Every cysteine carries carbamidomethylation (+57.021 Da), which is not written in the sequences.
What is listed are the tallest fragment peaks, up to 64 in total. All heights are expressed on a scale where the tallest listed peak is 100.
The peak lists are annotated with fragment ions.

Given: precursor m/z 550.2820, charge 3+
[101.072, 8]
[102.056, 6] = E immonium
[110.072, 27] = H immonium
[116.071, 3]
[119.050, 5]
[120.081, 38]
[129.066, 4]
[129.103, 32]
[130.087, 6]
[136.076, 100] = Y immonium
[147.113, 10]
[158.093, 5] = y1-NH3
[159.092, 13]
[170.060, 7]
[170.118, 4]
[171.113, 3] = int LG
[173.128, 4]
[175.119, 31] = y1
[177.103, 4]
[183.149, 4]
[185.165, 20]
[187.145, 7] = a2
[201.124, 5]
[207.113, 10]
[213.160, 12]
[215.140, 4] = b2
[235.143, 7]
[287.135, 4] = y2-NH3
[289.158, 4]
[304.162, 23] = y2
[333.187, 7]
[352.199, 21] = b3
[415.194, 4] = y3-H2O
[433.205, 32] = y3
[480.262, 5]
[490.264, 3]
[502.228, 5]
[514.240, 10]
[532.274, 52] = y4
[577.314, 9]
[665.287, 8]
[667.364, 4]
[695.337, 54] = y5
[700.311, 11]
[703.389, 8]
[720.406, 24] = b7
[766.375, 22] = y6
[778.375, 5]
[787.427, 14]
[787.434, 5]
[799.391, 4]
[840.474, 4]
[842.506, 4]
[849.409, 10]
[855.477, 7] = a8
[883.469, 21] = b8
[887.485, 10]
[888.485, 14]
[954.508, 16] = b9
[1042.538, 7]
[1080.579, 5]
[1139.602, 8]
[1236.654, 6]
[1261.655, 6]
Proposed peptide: TLHPTLGYAYVEER (99%)
PTMs: none; Elemental formula: C75H113N19O23; Theoretical neutral mass: 1647.8257 Da; Share of listed intensity explained: 56%; Source protein: Uncharacterized protein (Tb10.61.0160, Q387Q4); Location: 272-285; Observed mass: 1647.824 Da; Residues whose order the peaks leave open: T1-L2, P4-G7

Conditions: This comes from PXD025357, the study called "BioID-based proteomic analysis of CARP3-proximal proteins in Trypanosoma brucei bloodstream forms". The sample analysed here came from Trypanosoma brucei. The study asks which proteins lie close to the flagellar tip protein CARP3, which is needed for social motility and tsetse fly salivary gland colonization in Trypanosoma brucei. Conditions of this sample: material: cells; time: bloodstream form. The digesting enzyme was trypsin. The mass spectrometer was Q Exactive. Multiply charged fragments may be listed at their singly charged m/z, since the data were charge-deconvoluted.